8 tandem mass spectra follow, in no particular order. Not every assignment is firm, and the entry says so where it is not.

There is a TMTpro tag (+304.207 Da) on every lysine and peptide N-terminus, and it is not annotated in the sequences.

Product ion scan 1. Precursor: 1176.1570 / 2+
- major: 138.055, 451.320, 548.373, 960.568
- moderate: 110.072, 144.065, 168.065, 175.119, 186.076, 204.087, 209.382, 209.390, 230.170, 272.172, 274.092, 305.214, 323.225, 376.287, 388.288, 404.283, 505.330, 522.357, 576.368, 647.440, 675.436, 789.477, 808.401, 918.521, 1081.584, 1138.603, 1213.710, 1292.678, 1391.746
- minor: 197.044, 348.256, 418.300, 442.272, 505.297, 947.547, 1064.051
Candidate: VTAVNEYGPGVPTDVPK - 99%
Mods: only the fixed ones
Chemical formula: C94[13C]14H173N21[15N]4O32
Bond coverage: 13 of 16
Peak annotations: 305.214 [cleaved tag] | 376.287 [a1] | 404.283 [b1] | 451.320 [y1] | 505.330 [b2] | 548.373 [y2] | 576.368 [b3] | 647.440 [y3] | 675.436 [b4] | 789.477 [b5] | 918.521 [b6] | 960.568 [y6] | 1081.584 [b7] | 1138.603 [b8] | 1213.710 [y9] | 1292.678 [b10] | 1391.746 [b11]

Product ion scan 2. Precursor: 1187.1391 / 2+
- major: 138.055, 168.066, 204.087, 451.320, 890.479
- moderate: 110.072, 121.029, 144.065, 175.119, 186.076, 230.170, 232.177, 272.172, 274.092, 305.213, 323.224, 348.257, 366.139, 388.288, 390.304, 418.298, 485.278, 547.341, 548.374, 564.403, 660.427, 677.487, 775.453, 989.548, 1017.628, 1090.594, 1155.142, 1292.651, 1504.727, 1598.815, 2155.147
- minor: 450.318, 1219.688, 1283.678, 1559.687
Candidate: LELDDVTSN(+0.98)M(+15.99)EQIIK - 90%
Mods: deamidation on N9 and oxidation on M10
Chemical formula: C90[13C]14H175N19[15N]4O36S
Bond coverage: 11 of 14
Peak annotations: 305.213 [cleaved tag] | 390.304 [a1] | 418.298 [b1] | 451.320 [y1] | 547.341 [b2] | 564.403 [y2] | 660.427 [b3] | 677.487 [y3] | 775.453 [b4] | 890.479 [b5] | 989.548 [b6] | 1017.628 [y6-CH4SO] | 1090.594 [b7] | 1155.142 [parent-CH4SO^2] | 1219.688 [y8-CH4SO] | 1283.678 [y8] | 1292.651 [b9] | 1504.727 [b11-CH4SO] | 1598.815 [y11]

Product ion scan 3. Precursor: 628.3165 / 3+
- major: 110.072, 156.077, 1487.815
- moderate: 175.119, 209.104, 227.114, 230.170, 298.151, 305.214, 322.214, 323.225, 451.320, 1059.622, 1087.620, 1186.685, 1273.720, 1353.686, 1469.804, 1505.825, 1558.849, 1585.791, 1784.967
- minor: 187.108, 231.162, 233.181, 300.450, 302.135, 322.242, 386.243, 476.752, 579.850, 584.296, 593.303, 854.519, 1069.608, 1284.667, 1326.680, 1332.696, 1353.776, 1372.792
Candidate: RIS(+79.97)QTSQVSVDAAH - 98%
Mods: phosphorylation on S3
Chemical formula: C69[13C]7H129N22[15N]2O29P
Bond coverage: 6 of 13
Termini: one end was not made by the enzyme
Peak annotations: 110.072 [Imm-H] | 156.077 [y1] | 187.108 [int VS] | 209.104 [y2-H2O] | 227.114 [y2] | 231.162 [b1^2] | 298.151 [y3] | 302.135 [int SVD] | 305.214 [cleaved tag] | 322.214 [b3-H3PO4^2] | 386.243 [b4-H3PO4^2] | 476.752 [b5-H2O^2] | 584.296 [b7-H2O^2] | 593.303 [b7^2] | 1087.620 [b7-H3PO4] | 1186.685 [b8-H3PO4] | 1273.720 [b9-H3PO4] | 1284.667 [b8] | 1353.686 [b9-H2O] | 1372.792 [b10-H3PO4] | 1487.815 [b11-H3PO4] | 1558.849 [b12-H3PO4] | 1585.791 [b11]

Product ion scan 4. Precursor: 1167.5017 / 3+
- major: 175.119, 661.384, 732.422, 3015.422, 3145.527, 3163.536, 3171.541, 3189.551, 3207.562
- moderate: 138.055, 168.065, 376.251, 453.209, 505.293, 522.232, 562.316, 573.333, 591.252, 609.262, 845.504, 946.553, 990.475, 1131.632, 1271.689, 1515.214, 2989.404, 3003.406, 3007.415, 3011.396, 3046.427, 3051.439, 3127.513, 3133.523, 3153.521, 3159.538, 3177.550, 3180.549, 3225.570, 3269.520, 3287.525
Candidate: AEGVALTNATGAVES(+79.97)TS(+79.97)QAGDRGSVSS(+79.97)YDR - 15%; alternatively AEGVALTNATGAVES(+79.97)TSQAGDRGS(+79.97)VSS(+79.97)YDR - 10%; alternatively AEGVALTNATGAVESTS(+79.97)QAGDRGS(+79.97)VSS(+79.97)YDR - 10%; alternatively AEGVALTNATGAVEST(+79.97)S(+79.97)QAGDRGSVSS(+79.97)YDR - 10%; alternatively something unlisted - 55%
The fragments leave the site open.
Peak annotations, taking the likeliest candidate: 175.119 [y1] | 376.251 [b1] | 453.209 [y3] | 505.293 [b2] | 522.232 [y4-H3PO4] | 562.316 [b3] | 609.262 [y5-H3PO4] | 661.384 [b4] | 732.422 [b5] | 845.504 [b6] | 946.553 [b7] | 1131.632 [b9] | 1271.689 [b11-H2O]

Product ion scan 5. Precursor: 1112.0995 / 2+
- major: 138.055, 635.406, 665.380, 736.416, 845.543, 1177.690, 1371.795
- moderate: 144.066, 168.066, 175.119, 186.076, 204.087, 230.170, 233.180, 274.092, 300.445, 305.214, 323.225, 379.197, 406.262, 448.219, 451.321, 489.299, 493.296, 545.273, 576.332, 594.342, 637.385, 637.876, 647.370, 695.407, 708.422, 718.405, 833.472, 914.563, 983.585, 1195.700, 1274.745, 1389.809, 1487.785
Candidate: TSTAAPPPPSS(+79.97)PLPSK - 95%; alternatively TSTAAPPPPS(+79.97)SPLPSK - 5%
The fragments leave the site open.
Mods: phosphorylation on S11
Chemical formula: C84[13C]14H162N19[15N]4O32P
Bond coverage: 9 of 15
Termini: one end was not made by the enzyme
Peak annotations, taking the likeliest candidate: 305.214 [cleaved tag] | 379.197 [int PPPS] | 406.262 [b1] | 451.321 [y1] | 493.296 [b2] | 576.332 [b3-H2O] | 594.342 [b3] | 635.406 [y3] | 637.385 [a4] | 647.370 [b4-H2O] | 665.380 [b4] | 695.407 [y11-H3PO4^2] | 708.422 [a5] | 718.405 [b5-H2O] | 736.416 [b5] | 833.472 [b6] | 845.543 [y5] | 914.563 [y6-H3PO4] | 1195.700 [y9-H3PO4] | 1389.809 [y11-H3PO4] | 1487.785 [y11]

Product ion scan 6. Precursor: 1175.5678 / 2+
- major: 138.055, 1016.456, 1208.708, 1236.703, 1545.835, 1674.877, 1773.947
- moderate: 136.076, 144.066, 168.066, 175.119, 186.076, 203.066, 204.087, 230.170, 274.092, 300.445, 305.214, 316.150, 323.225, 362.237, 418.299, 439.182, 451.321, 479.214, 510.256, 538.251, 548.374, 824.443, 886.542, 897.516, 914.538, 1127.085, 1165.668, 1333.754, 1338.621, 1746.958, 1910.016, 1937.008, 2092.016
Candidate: GPTRPTPPGAPPDEVYLS(+79.97)D - 99%
Mods: phosphorylation on S18
Chemical formula: C95[13C]7H158N23[15N]2O36P
Bond coverage: 9 of 18
Termini: one end was not made by the enzyme
Peak annotations: 136.076 [Imm-Y] | 203.066 [y2-H3PO4] | 305.214 [cleaved tag] | 316.150 [y3-H3PO4] | 362.237 [b1] | 439.182 [int PPDE] | 479.214 [y4-H3PO4] | 538.251 [int PPDEV] | 886.542 [a6] | 897.516 [b6-NH3] | 914.538 [b6] | 1016.456 [y9-H3PO4] | 1165.668 [b9] | 1208.708 [a10] | 1236.703 [b10] | 1333.754 [b11] | 1338.621 [y13-H3PO4] | 1545.835 [b13] | 1674.877 [b14] | 1773.947 [b15] | 1937.008 [b16]

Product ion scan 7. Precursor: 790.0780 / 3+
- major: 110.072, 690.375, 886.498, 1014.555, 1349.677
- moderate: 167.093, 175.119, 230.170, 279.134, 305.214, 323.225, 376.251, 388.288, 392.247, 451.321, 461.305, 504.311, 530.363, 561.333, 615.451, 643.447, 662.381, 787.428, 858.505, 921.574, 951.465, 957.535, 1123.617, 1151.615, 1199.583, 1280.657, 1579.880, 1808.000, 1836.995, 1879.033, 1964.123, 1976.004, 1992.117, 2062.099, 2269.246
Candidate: AQGEPVAGHES(+79.97)PKIPY - 99%
Mods: phosphorylation on S11
Chemical formula: C91[13C]14H165N22[15N]4O33P
Bond coverage: 12 of 15
Termini: one end was not made by the enzyme
Peak annotations: 110.072 [Imm-H] | 279.134 [y2] | 305.214 [cleaved tag] | 376.251 [b1] | 504.311 [b2] | 530.363 [int PK] | 561.333 [b3] | 643.447 [int PKI] | 662.381 [a4] | 690.375 [b4] | 787.428 [b5] | 858.505 [a6] | 886.498 [b6] | 921.574 [y5] | 957.535 [b7] | 1014.555 [b8] | 1123.617 [a9] | 1151.615 [b9] | 1280.657 [b10] | 1349.677 [b11-H3PO4] | 1879.033 [b13-H3PO4] | 1992.117 [b14-H3PO4]

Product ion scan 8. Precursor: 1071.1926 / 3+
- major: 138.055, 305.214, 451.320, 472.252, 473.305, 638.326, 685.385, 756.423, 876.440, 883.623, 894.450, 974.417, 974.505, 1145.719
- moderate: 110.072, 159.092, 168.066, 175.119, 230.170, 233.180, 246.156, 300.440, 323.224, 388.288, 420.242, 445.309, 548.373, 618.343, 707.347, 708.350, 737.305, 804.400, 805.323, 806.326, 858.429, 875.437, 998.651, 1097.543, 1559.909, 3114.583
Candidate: PAPDAPEDT(+79.97)GDSDEWVFDKK - 50%; alternatively PAPDAPEDTGDS(+79.97)DEWVFDKK - 40%
The fragments leave the site open.
Peak annotations, taking the likeliest candidate: 159.092 [Imm-W] | 305.214 [cleaved tag] | 445.309 [a2] | 451.320 [y1] | 473.305 [b2] | 685.385 [b4] | 756.423 [b5] | 883.623 [y2] | 998.651 [y3] | 1097.543 [b8] | 1145.719 [y4] | 1559.909 [y7]

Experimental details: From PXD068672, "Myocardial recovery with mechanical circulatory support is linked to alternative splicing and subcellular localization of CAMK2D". The sample was taken from Homo sapiens. Peptides were generated by digestion with trypsin. The instrument in this experiment was Q Exactive HF-X. Fragment peaks have been charge-reduced to 1+ wherever their charge could be determined.